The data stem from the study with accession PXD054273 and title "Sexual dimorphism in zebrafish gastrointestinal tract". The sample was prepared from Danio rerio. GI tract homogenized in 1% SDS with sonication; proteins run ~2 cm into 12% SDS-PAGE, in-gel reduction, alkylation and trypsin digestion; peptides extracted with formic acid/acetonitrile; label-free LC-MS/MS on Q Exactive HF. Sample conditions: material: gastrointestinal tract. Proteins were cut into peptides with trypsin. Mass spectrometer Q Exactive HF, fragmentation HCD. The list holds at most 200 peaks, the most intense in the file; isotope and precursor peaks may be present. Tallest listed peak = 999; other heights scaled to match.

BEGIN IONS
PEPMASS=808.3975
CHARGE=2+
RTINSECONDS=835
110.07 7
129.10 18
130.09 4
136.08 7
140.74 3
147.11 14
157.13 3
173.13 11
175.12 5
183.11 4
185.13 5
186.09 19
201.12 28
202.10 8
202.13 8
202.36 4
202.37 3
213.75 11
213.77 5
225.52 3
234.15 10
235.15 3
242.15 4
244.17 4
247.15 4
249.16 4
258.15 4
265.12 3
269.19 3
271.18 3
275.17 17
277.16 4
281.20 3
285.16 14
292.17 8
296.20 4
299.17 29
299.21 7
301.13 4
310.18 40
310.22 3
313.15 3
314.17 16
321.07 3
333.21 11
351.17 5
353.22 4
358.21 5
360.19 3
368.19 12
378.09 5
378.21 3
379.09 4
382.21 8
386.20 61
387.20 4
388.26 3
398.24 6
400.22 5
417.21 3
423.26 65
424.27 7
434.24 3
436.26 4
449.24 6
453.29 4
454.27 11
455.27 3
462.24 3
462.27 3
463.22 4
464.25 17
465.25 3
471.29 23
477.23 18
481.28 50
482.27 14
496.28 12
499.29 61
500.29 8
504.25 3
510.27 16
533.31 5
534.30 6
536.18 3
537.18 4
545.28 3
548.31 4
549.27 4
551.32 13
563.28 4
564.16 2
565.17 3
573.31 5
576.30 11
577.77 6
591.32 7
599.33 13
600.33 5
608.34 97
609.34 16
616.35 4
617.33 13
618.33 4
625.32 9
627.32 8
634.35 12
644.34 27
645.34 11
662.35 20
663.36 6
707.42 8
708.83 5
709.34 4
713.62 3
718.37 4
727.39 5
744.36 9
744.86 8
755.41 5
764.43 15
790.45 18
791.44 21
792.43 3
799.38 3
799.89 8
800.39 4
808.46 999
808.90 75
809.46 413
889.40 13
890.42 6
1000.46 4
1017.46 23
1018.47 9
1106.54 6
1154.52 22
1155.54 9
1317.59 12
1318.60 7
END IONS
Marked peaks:
y1+	175.12
y4+	510.27
y7+	889.40
y8+	1017.46
y9+	1154.52
y9++	577.77
y10+	1317.59
y11++	708.83
y12++	744.36
b3+	299.21
b4+	462.27
b5+	599.33
b6+	727.39
b9+	1106.54
y8-NH3+	1000.46
b2-NH3+	183.11
b3-H2O+	281.20
p-H2O++	799.38
p-NH3++	799.89
imm. H	110.07
imm. Y	136.08
b5+ M+1	600.33
y11++ M+1	709.34
y12++ M+1	744.86
y8+ M+1	1018.47
y10+ M+1	1318.60
Best hit: KAVYHQYTDATYR - 0.90
Formula: C73H106N20O22
Monoisotopic mass: 1614.7791 Da
From protein: ferroxidase (cp, Q7ZU12)
Protein's organism: Danio rerio
Order not fixed by the main ion series: Y7-D9, A10-Y12